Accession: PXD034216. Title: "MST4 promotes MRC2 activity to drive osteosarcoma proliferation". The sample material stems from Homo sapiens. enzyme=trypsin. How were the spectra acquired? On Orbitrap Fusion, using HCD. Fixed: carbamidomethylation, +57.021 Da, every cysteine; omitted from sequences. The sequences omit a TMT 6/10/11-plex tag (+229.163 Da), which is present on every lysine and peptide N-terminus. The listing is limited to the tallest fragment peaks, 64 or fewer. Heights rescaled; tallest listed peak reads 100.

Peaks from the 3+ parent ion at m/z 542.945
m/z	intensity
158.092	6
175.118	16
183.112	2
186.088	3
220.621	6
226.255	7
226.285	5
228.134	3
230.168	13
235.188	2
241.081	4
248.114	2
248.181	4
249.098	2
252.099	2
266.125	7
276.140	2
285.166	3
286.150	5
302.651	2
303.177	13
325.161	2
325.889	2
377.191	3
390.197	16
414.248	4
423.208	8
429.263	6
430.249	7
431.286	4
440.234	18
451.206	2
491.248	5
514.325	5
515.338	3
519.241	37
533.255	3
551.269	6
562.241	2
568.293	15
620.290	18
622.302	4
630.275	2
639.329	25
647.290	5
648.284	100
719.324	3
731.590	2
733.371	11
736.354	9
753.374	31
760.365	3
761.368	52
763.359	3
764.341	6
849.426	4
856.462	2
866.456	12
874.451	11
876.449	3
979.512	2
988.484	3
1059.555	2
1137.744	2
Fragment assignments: y1 175.118 | y2 303.177 | y3 440.234 | y3++ 220.621 | y4 568.293 | y5 639.329 | y6 753.374 | y6++ 377.191 | y7 866.456 | b1 390.197 | b2 519.241 | b3 648.284 | b4 761.368 | b5 874.451 | y1-NH3 158.092 | y2-H2O 285.166 | y2-NH3 286.150 | y3-NH3 423.208 | y4-NH3 551.269 | y4-NH3++ 276.140 | y5-NH3 622.302 | y7-NH3 849.426 | b3-H2O 630.275 | a2 491.248 | a3 620.290 | a4 733.371 | int. NA 186.088 | int. LN 228.134 | int. QH 266.125 | int. NAQH 451.206 | whole tag 230.168
Proposed sequence: CEELLNAQHQR
Certainty: high
Molecular formula: C64[13C]4H112N21[15N]O22S
Calculated monoisotopic mass: 1625.8147 Da
Share of listed intensity explained: 80%
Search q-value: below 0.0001
Source protein: Coiled-coil domain-containing protein 91 (CCDC91, Q7Z6B0)
Position in protein: 247-257
Precursor neutral mass: 1625.813 Da
Order not fixed by the main ion series: none